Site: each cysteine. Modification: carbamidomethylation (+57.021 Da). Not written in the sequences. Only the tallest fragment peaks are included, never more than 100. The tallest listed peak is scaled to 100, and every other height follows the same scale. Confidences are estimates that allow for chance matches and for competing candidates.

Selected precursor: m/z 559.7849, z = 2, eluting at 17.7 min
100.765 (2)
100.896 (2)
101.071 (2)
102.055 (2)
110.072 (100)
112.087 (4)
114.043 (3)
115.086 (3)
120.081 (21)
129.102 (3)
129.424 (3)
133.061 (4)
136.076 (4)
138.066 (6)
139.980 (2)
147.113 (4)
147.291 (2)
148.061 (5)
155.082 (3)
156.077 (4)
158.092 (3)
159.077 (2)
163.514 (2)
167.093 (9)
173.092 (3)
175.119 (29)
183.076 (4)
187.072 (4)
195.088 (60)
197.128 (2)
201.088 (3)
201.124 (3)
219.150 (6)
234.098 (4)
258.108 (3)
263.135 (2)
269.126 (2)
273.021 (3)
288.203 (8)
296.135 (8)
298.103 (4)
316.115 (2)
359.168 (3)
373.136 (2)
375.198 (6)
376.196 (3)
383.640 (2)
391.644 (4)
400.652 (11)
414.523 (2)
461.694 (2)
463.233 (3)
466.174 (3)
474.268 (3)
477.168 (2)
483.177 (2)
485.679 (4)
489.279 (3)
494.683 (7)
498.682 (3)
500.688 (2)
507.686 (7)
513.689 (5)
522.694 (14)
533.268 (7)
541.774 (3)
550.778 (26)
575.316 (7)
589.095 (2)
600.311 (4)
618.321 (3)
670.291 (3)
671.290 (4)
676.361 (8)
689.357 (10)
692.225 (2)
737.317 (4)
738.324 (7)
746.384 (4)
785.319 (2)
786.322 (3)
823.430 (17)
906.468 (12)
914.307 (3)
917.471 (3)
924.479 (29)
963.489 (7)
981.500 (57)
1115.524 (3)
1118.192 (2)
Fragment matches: 102.055 [imm(E)], 110.072 [imm(H)], 112.087 [imm(R-NH3)], 120.081 [imm(F)], 158.092 [y1-NH3], 159.077 [GT internal], 167.093 [a2], 173.092 [AE-CO internal], 175.119 [y1], 183.076 [AE-H2O internal], 195.088 [b2], 201.088 [AE internal], 201.124 [TV internal], 296.135 [b3], 375.198 [y3], 474.268 [y4], 550.778 [parent-H2O^2+], 575.316 [y5], 676.361 [y6], 823.430 [y7], 906.468 [y8-H2O], 924.479 [y8], 963.489 [y9-H2O], 981.500 [y9]
Top candidate: HGTFTTVAER, secure
PTMs: none | Elemental formula: C48H75N15O16 | Precursor mass error: +3.2 ppm | Bonds covered: 8 of 9 | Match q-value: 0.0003 | Protein match: Phosphatidylinositol mannoside acyltransferase (patA, P9WMB5) | Position in protein: 152-161 | Species: Mycobacterium tuberculosis | Measured neutral mass: 1117.555 Da

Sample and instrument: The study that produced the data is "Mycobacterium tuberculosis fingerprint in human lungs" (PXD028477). The study's record names Homo sapiens and Mycobacterium tuberculosis H37Rv. The sample: material: exhaled breath condensate; extract: total protein, trypsin digest. Peptides were produced with trypsin as the protease. Instrument: Q Exactive HF-X.